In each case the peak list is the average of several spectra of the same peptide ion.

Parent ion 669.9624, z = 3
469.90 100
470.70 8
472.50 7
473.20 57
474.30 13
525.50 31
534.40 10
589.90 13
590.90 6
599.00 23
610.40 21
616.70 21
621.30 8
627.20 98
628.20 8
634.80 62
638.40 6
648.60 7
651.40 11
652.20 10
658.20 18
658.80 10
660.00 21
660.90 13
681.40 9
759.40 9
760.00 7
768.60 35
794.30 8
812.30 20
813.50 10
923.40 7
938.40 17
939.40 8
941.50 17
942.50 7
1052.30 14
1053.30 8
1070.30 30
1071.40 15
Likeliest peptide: EWRPQDEEPC(cam)AHPNSR
P(correct): 0.90
Formula: C83H122N28O29S
Theoretical neutral mass: 2006.8653 Da
Share of listed intensity explained: 64%
Bond coverage: 7 of 15
From protein: Phosphoenolpyruvate carboxykinase, cytosolic [GTP] (Pck1, P07379)
Protein positions: 390-405
Taxon: Rattus norvegicus
Order not shown by the fragments: W2-D6, P9-C10, P13-R16
Interpreted peaks:
m/z 469.90: y8^2
m/z 473.20: y4
m/z 474.30: y4 M+1
m/z 534.40: y9^2
m/z 589.90: y10-H2O^2
m/z 599.00: y10^2
m/z 610.40: y5
m/z 627.20: y15^3
m/z 681.40: y6
m/z 759.40: b12-H2O^2
m/z 768.60: b12^2 or y13^2
m/z 794.30: b6-H2O
m/z 812.30: b6
m/z 923.40: b7-H2O
m/z 938.40: y8
m/z 939.40: y8 M+1
m/z 941.50: b7
m/z 942.50: b7 M+1
m/z 1070.30: b8
m/z 1071.40: b8 M+1

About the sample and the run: Taxon: Rattus norvegicus. Fragmentation used: CID. Fragment m/z values are accurate only to about 0.5.